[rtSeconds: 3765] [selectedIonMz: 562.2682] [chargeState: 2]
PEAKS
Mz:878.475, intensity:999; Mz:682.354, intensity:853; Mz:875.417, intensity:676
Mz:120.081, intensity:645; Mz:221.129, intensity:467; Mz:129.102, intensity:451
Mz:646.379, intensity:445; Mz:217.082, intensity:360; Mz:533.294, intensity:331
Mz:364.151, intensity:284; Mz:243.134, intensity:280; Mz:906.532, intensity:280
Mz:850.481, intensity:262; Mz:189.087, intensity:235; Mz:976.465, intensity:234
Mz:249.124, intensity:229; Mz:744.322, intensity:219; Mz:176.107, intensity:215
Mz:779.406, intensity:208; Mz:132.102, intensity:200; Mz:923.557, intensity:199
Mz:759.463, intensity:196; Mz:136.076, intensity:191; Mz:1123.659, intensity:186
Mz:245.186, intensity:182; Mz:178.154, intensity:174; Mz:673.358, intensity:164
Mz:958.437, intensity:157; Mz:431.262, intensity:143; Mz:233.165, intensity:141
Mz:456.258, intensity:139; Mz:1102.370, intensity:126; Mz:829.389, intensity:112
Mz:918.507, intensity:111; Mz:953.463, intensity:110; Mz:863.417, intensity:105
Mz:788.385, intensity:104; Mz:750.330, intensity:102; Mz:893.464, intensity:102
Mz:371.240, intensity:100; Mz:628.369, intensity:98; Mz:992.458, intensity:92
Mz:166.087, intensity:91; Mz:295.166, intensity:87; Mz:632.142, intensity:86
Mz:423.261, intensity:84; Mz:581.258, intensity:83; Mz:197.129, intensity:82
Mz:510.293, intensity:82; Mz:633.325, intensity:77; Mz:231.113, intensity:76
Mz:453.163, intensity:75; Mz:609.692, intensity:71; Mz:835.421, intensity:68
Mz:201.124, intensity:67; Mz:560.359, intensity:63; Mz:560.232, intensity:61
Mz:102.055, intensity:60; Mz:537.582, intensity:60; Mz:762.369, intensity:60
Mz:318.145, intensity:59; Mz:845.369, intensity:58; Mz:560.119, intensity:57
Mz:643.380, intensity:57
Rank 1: FTSDYSKYL
Match confidence: confident
Intensity explained: 27%
Protein match: Pro-glucagon (GCG, P01275)
Species: Homo sapiens
Residues whose order the peaks leave open: none
Marked peaks:
imm(F) 120.081
y1 132.102
imm(Y) 136.076
a2 221.129
b2-H2O 231.113
b2 249.124
y2 295.166
b3-H2O 318.145
y3 423.261
internal-SDYS 453.163
y4 510.293
y5 673.358
y6 788.385
y7 875.417
y8 976.465
Looks chimeric with: SEFILGKSEL (2+, m/z 561.81): b2 217.082, b3 364.151, y5 533.294, y6 646.379, y7 759.463, y8 906.532

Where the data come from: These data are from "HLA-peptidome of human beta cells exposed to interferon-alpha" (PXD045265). Sample origin: Homo sapiens. Sample conditions: strain: ECN90 beta-cell line; material: pancreatic beta cells; treatment: interferon-alpha; fraction: odd HPLC fractions pool. The peptides under study were measured in the absence of a protease digestion step. Spectrometer: Q Exactive HF.